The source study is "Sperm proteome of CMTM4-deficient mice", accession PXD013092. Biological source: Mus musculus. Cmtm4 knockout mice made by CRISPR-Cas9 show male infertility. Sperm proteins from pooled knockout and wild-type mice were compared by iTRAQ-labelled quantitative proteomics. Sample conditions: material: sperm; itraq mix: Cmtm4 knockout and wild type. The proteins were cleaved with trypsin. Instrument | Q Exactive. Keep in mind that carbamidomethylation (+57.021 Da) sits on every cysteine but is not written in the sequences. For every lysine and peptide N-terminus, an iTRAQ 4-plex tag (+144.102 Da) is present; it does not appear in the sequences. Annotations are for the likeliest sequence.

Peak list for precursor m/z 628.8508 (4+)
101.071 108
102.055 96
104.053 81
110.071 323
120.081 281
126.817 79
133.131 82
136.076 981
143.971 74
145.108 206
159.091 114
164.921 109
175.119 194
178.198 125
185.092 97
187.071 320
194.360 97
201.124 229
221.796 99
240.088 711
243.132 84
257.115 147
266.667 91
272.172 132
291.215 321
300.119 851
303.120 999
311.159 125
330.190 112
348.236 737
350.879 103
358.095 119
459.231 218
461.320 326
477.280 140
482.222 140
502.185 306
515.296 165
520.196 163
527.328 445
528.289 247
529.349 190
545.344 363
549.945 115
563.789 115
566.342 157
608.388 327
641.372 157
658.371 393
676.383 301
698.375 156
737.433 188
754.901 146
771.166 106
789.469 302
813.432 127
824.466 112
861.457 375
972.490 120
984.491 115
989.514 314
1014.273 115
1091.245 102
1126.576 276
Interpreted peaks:
- 175.119: y1
- 272.172: y2
- 528.289: y5
- 641.372: y6
- 861.457: y8
- 989.514: y9
- 1126.576: y10
- 563.789: y10 2+
- 698.375: y13 2+
- 545.344: b4
- 676.383: b5
- 789.469: b6
- 972.490: y9-NH3
- 527.328: b4-H2O
- 658.371: b5-H2O
- 101.071: imm Q
- 104.053: imm M
- 110.071: imm H
- 136.076: imm Y
- 145.108: cleaved tag
First choice: SLISMLVTQGLVHQGYLAANPR (confidence 99%)
PTMs: only the fixed ones | Formula: C109[13C]3H186N31[15N]O31S | Monoisotopic mass: 2511.3753 Da | Precursor mass error: -0.5 ppm | Backbone bonds with an ion: 11 of 21 | Neutral mass: 2511.374 Da | Specificity: one end was not made by the enzyme